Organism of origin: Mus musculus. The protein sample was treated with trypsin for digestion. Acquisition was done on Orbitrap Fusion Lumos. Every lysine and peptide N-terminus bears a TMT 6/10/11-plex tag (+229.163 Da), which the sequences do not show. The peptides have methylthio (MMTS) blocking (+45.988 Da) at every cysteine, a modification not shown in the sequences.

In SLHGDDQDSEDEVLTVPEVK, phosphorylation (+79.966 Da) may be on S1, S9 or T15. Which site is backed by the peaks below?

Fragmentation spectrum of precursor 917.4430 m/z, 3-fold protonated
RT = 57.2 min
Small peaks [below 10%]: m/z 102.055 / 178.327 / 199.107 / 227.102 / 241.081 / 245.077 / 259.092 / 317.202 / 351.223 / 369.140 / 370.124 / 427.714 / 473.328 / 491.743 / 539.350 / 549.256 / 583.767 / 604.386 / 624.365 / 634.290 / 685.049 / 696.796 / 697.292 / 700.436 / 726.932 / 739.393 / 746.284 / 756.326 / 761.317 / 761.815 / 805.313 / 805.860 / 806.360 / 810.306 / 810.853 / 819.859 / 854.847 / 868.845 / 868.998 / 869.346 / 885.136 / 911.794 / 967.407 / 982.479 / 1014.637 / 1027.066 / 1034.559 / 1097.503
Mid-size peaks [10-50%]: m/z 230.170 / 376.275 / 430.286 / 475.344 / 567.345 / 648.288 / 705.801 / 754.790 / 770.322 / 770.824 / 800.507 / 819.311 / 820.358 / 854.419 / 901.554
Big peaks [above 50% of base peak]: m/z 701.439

The modification sits at S9, so the peptide is SLHGDDQDS[Phospho]EDEVLTVPEVK. b11^2+ at 754.790, b12^2+ at 819.311 and y6 at 901.554 can be matched with the modification on S9, but not with it on T15. ion(s): b2 at 430.286, b3 at 567.345 and b6 at 854.419 | fits: S9 | does not fit: S1.

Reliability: confident, 99%
Matched peaks:
  102.055 imm E
  199.107 internal PE-CO
  227.102 internal PE
  230.170 cleaved tag
  245.077 internal ED
  317.202 b1
  351.223 y4^2+
  376.275 y1
  427.714 b6^2+
  430.286 b2
  475.344 y2
  491.743 b7^2+
  539.350 a3
  549.256 b8^2+
  567.345 b3
  583.767 b9-H3PO4^2+
  604.386 y3
  624.365 b4
  648.288 b10-H3PO4^2+
  701.439 y4
  705.801 b11-H3PO4^2+
  739.393 b5
  754.790 b11^2+
  770.322 b12-H3PO4^2+
  770.824 b12-H3PO4^2+ 13C
  800.507 y5
  810.306 b12-H2O^2+
  819.311 b12^2+
  819.859 b13-H3PO4^2+
  854.419 b6
  868.845 b13^2+
  869.346 b13^2+ 13C
  901.554 y6
  982.479 b7
  1014.637 y7
  1097.503 b8